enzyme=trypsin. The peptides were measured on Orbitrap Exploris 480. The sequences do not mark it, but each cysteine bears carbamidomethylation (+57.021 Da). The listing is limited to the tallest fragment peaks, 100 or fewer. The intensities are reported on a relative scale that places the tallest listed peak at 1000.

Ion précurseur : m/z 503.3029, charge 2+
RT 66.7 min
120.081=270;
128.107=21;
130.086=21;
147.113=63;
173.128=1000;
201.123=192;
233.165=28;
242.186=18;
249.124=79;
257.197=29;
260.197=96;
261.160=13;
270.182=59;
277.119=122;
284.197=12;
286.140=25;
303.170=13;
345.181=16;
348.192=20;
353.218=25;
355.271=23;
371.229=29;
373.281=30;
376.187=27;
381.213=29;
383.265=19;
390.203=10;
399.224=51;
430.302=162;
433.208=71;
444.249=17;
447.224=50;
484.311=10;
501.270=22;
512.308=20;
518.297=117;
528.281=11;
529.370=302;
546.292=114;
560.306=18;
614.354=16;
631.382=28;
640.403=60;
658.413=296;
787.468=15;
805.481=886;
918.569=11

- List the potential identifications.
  {"SLFEVGLIK": "99%"}

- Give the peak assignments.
  120.081 = imm(F), 130.086 = y1-17, 147.113 = y1, 173.128 = a2, 201.123 = b2, 233.165 = int LF-28, 242.186 = y2-18, 249.124 = int FE-28, 260.197 = y2, 261.160 = int LF, 270.182 = int VGL, 277.119 = int FE, 284.197 = int GLI, 286.140 = int EVG, 348.192 = b3, 355.271 = y3-18, 373.281 = y3, 376.187 = int FEV, 383.265 = int VGLI, 390.203 = int LFE, 399.224 = int EVGL, 430.302 = y4, 433.208 = int FEVG, 529.370 = y5, 640.403 = y6-18, 658.413 = y6, 787.468 = y7-18, 805.481 = y7, 918.569 = y8

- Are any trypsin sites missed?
  Zero missed sites.

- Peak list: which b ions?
  b2 and b3.

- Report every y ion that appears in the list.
  y1, y2, y3, y4, y5, y6, y7 and y8.

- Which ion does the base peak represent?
  The ion a2 accounts for m/z 173.128: the first 2 residues (SL), charge 1+, minus CO.